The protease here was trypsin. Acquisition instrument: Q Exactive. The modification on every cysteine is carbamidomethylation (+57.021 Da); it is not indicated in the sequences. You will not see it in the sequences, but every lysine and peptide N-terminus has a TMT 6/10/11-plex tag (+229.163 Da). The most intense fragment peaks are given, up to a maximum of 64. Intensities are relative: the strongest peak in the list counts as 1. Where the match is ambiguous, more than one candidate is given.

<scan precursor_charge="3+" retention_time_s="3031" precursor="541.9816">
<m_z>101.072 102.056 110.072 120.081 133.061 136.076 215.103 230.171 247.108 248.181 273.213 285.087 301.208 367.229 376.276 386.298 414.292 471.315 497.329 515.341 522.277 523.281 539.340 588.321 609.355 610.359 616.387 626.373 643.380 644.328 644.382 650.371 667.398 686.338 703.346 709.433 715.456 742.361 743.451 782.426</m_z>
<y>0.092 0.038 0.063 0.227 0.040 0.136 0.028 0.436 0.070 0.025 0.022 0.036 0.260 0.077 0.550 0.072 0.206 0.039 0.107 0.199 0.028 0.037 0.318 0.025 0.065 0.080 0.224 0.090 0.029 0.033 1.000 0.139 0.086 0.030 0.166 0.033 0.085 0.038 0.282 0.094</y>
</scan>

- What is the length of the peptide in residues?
  The peptide is 10 residues long.

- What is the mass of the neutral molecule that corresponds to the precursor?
  1622.923 Da, found by subtracting 1.00728 from the m/z and multiplying the difference by 3.

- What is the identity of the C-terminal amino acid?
  Lysine, symbol K.

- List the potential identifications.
  AITEVVDQYK
Confidence: 0.99
Also possible: nothing close

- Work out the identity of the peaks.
  376.276: y1, 539.340: y2, 667.398: y3, 782.426: y4, 301.208: b1, 414.292: b2, 515.341: b3, 644.382: b4, 743.451: b5, 650.371: y3-NH3, 497.329: b3-H2O, 626.373: b4-H2O, 273.213: a1, 386.298: a2, 616.387: a4, 715.456: a5, 215.103: internal-VD, 101.072: Q immonium, 102.056: E immonium, 136.076: Y immonium, 230.171: tag ion

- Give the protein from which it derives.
  10-formyltetrahydrofolate dehydrogenase (aldh1l1, E3NZ06), residues 65 to 74.

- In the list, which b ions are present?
  b1, b2, b3, b4 and b5.